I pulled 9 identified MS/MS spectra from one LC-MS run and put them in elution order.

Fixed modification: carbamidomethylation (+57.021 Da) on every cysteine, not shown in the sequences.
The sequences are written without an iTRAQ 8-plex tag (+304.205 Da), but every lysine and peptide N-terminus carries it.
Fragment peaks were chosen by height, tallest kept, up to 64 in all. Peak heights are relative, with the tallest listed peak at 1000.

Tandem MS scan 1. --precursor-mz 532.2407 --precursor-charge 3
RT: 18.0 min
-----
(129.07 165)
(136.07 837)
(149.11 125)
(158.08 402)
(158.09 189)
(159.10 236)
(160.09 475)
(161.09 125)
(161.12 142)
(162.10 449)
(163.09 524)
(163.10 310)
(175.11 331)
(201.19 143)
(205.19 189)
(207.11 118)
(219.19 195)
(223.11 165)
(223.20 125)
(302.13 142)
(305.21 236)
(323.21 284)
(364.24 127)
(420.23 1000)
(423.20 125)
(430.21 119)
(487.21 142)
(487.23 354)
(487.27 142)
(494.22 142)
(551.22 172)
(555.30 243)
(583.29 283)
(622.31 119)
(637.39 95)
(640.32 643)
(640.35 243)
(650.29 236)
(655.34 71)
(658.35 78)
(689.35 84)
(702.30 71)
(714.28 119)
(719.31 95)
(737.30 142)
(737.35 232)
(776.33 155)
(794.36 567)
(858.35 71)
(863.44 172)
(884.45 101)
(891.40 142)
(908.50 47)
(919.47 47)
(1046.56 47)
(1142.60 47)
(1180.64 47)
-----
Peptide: DYGPGSYGGM(ox)DR (99%)
Modified residues: oxidation on M10 | Monoisotopic mass: 1593.7036 Da | Intensity explained: 32% | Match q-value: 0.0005
Annotated peaks:
* 420.23 = b1
* 136.07 = imm. Y
* 640.32 = b3
* 175.11 = y1
* 583.29 = b2
* 555.30 = a2
* 158.09 = y1-NH3
* 551.22 = y5
* 622.31 = b3-H2O
* 714.28 = y6

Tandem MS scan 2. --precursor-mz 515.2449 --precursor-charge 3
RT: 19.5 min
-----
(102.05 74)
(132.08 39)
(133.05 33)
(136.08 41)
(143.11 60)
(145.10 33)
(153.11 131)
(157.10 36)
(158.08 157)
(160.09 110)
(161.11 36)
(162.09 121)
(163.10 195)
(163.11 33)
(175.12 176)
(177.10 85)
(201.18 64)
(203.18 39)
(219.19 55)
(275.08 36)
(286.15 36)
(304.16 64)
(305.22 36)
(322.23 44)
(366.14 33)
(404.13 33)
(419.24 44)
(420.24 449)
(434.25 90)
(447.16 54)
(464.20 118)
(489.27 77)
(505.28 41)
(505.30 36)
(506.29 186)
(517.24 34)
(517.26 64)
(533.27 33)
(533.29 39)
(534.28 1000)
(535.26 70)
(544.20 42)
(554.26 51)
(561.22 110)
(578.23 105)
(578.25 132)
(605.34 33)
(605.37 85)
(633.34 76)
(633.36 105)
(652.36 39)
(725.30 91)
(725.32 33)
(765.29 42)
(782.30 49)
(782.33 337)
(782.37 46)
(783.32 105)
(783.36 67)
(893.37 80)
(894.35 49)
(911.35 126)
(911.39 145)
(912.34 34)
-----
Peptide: DNVEGFNCER (99%)
Modified residues: only the fixed ones | Monoisotopic mass: 1542.7040 Da | Intensity explained: 54% | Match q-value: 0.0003
Annotated peaks:
* 534.28 = b2
* 420.24 = b1
* 782.33 = y6
* 506.29 = a2
* 175.12 = y1
* 911.35 = y7
* 464.20 = y3
* 561.22 = y4-NH3
* 578.23 = y4
* 633.36 = b3
* 725.30 = y5
* 893.37 = y7-H2O
* 102.05 = imm. E
* 304.16 = y2
* 517.26 = b2-NH3
* 447.16 = y3-NH3
* 894.35 = y7-NH3
* 765.29 = y6-NH3
* 275.08 = int. NC
* 286.15 = y2-H2O

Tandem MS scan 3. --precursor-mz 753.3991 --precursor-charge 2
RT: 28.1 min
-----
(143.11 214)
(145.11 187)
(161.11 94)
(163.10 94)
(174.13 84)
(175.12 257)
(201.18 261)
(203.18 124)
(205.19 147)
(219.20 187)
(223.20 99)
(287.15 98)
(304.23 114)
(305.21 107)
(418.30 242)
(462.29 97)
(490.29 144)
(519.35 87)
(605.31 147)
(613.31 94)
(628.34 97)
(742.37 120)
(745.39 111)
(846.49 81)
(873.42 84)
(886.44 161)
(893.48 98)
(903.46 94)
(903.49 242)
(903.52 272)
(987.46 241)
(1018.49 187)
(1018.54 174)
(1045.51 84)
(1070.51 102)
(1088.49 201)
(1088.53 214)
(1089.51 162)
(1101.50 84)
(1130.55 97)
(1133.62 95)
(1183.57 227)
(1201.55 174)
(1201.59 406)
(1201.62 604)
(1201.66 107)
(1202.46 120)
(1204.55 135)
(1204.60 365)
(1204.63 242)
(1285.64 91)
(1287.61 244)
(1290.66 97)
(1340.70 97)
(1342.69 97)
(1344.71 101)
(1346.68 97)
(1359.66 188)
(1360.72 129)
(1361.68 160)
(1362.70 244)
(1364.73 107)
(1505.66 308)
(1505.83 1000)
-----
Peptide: LTTGSEYQFR (90%)
Modified residues: only the fixed ones | Monoisotopic mass: 1504.7829 Da | Intensity explained: 13% | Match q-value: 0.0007
Annotated peaks:
* 175.12 = y1
* 418.30 = b1
* 987.46 = y8
* 1088.49 = y9
* 305.21 = whole tag
* 1070.51 = y9-H2O
* 893.48 = b6
* 613.31 = y4
* 519.35 = b2

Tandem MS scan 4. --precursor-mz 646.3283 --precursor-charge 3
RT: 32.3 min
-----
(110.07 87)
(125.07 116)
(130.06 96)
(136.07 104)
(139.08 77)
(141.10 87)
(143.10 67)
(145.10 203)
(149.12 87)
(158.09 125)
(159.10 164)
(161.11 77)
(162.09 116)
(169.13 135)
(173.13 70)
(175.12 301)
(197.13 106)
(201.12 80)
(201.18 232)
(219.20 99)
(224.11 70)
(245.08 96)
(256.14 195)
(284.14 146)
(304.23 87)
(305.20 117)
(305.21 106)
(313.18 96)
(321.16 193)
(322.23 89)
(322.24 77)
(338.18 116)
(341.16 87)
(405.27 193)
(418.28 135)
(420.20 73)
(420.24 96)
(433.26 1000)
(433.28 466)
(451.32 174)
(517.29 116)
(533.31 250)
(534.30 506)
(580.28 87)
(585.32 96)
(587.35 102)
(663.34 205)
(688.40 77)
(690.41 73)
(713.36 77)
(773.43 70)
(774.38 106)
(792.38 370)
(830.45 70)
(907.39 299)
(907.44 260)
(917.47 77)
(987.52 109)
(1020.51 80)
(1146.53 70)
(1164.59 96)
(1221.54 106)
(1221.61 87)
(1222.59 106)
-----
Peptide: QPWGGSLDEEPVYR (99%)
Modified residues: only the fixed ones | Monoisotopic mass: 1935.9633 Da | Intensity explained: 42% | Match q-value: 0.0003
Annotated peaks:
* 433.26 = b1
* 534.30 = y4
* 792.38 = y6
* 175.12 = y1
* 663.34 = y5
* 321.16 = y2-NH3
* 405.27 = a1
* 158.09 = y1-NH3
* 338.18 = y2
* 517.29 = y4-NH3
* 305.21 = whole tag
* 774.38 = y6-H2O
* 1221.54 = y11
* 136.07 = imm. Y
* 1020.51 = y8
* 688.40 = a3
* 917.47 = b6
* 830.45 = b5
* 1146.53 = y10-H2O
* 773.43 = b4

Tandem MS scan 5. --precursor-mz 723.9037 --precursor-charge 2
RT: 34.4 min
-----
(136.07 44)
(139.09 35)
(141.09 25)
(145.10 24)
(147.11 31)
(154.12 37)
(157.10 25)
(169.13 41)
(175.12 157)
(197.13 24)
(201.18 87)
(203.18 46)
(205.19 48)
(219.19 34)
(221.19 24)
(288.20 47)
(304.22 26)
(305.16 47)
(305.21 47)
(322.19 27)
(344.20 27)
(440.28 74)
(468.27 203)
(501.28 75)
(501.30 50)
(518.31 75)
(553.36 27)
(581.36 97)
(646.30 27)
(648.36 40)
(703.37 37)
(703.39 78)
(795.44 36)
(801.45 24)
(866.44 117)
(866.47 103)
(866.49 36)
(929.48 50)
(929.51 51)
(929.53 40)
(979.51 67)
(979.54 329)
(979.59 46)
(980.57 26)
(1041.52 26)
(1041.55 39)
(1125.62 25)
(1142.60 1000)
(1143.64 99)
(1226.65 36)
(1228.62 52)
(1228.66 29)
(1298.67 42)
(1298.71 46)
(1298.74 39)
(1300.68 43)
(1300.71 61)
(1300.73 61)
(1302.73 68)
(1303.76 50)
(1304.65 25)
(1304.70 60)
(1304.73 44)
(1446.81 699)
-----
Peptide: YLYGQPVFR (99%)
Modified residues: only the fixed ones | Monoisotopic mass: 1445.7974 Da | Intensity explained: 42% | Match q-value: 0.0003
Annotated peaks:
* 1446.81 = parent
* 979.54 = y8
* 468.27 = b1
* 175.12 = y1
* 866.44 = y7
* 581.36 = b2
* 703.39 = y6
* 518.31 = y4
* 501.28 = y4-NH3
* 440.28 = a1
* 929.51 = b5
* 305.16 = y2-NH3
* 136.07 = imm. Y
* 322.19 = y2
* 553.36 = a2
* 344.20 = int. PVF
* 1125.62 = b7
* 801.45 = b4

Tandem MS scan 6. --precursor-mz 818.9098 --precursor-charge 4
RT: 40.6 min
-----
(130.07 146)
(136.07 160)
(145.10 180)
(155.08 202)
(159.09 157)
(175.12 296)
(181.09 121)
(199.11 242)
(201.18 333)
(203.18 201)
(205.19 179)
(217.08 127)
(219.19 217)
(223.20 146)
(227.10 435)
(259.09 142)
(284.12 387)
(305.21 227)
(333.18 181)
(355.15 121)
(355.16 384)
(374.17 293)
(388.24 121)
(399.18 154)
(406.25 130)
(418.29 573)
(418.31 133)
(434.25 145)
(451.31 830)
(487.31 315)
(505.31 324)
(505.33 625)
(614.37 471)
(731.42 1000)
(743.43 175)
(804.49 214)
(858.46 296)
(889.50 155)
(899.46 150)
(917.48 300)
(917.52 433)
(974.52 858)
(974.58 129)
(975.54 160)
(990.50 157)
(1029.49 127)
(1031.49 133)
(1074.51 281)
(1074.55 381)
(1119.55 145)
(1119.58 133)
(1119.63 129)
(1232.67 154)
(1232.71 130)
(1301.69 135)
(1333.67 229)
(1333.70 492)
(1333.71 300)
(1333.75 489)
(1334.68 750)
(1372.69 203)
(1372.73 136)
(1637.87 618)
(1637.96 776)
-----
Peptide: LSPEWGPTEAPEFPGEAVSEDEYK (90%)
Modified residues: only the fixed ones | Monoisotopic mass: 3271.6022 Da | Intensity explained: 38% | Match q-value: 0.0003
Annotated peaks:
* 731.42 = b4
* 974.52 = b6
* 451.31 = y1
* 505.33 = b2
* 418.29 = b1
* 614.37 = y2
* 284.12 = int. PGE
* 487.31 = b2-H2O
* 917.48 = b5
* 858.46 = y4
* 1074.51 = y6
* 1372.69 = b10
* 743.43 = y3
* 136.07 = imm. Y
* 159.09 = imm. W
* 889.50 = a5
* 399.18 = int. PTEA
* 1301.69 = b9

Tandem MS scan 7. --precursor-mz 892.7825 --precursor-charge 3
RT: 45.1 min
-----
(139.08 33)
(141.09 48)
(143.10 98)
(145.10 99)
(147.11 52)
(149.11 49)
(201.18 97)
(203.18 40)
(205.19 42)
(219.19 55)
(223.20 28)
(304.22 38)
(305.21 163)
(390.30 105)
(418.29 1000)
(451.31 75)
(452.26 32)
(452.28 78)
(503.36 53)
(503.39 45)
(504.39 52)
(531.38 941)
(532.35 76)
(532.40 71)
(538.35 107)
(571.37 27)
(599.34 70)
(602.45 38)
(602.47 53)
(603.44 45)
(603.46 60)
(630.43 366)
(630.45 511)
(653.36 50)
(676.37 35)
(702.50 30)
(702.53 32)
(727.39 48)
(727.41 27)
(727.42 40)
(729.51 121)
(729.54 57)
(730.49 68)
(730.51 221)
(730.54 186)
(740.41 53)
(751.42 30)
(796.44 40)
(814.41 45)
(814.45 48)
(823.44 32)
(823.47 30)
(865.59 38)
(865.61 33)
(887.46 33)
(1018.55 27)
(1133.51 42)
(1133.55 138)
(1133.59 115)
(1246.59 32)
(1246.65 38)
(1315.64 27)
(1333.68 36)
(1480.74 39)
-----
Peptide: FFQSFGDLSSADAIM(ox)SNSK (90%)
Modified residues: oxidation on M15 | Monoisotopic mass: 2675.3362 Da | Intensity explained: 14% | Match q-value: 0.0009
Annotated peaks:
* 305.21 = whole tag
* 1133.55 = b7
* 538.35 = y2
* 452.28 = b1
* 451.31 = y1
* 599.34 = b2
* 814.45 = b4
* 796.44 = b4-H2O
* 1246.65 = b8
* 1333.68 = b9
* 1315.64 = b9-H2O
* 727.41 = b3
* 1018.55 = b6

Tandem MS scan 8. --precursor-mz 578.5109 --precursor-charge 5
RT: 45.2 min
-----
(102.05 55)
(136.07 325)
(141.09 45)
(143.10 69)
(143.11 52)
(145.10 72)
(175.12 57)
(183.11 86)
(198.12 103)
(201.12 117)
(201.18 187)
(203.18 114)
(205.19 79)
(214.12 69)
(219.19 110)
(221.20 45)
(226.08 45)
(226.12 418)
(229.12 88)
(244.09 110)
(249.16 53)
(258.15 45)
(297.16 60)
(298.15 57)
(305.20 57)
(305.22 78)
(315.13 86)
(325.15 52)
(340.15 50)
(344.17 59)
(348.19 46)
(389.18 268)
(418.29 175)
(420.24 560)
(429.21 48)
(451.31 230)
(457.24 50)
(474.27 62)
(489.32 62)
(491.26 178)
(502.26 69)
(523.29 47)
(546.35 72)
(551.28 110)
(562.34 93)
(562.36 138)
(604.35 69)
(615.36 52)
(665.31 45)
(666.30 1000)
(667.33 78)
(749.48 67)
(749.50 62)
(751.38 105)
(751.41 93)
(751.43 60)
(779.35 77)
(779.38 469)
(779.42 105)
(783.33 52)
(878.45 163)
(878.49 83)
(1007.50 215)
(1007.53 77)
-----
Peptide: DMDLVEVNEAFAPQYLAVQK (90%)
Modified residues: only the fixed ones | Monoisotopic mass: 2887.5251 Da | Intensity explained: 54% | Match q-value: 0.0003
Annotated peaks:
* 666.30 = b3
* 420.24 = b1
* 779.38 = b4
* 226.12 = int. PQ
* 136.07 = imm. Y
* 451.31 = y1
* 1007.50 = b6
* 878.45 = b5
* 201.12 = int. DL-CO
* 244.09 = int. NE
* 551.28 = b2
* 198.12 = int. PQ-CO
* 229.12 = int. DL
* 315.13 = int. NEA
* 502.26 = int. PQYL
* 214.12 = int. VN
* 749.48 = y4
* 102.05 = imm. E
* 348.19 = int. YLA

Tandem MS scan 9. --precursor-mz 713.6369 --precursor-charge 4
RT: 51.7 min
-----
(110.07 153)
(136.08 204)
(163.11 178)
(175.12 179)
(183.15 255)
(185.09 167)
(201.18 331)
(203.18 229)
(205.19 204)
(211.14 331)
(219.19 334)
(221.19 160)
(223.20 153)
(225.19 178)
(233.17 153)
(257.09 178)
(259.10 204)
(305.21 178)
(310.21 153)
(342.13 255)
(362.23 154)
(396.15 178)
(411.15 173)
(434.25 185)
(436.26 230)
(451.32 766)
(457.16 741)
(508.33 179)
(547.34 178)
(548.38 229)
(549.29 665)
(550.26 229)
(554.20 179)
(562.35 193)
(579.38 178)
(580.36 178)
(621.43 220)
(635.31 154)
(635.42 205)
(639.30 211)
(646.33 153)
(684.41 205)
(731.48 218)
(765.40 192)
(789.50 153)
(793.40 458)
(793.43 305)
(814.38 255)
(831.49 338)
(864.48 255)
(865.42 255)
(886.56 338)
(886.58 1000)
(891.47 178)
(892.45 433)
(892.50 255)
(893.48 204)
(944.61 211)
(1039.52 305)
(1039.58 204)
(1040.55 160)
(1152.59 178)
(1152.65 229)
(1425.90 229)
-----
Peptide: EDPFVFIPEDDPLFPPIQK (90%)
Modified residues: only the fixed ones | Monoisotopic mass: 2850.5305 Da | Intensity explained: 35% | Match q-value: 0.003
Annotated peaks:
* 451.32 = y1
* 457.16 = int. PEDD
* 549.29 = b2
* 793.40 = b4
* 892.45 = b5
* 886.56 = y5
* 793.43 = y11-NH3²⁺
* 1039.52 = b6
* 342.13 = int. PED
* 562.35 = y2-NH3
* 765.40 = a4
* 434.25 = b1
* 554.20 = int. PEDDP
* 305.21 = whole tag
* 579.38 = y2
* 789.50 = y4
* 646.33 = b3

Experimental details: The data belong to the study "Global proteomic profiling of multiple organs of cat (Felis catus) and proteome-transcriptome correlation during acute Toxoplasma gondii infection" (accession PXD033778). Origin (species): Felis catus. The sample: time: 7 days post-infection. Proteolysis was carried out with trypsin. Data acquired on TripleTOF 5600.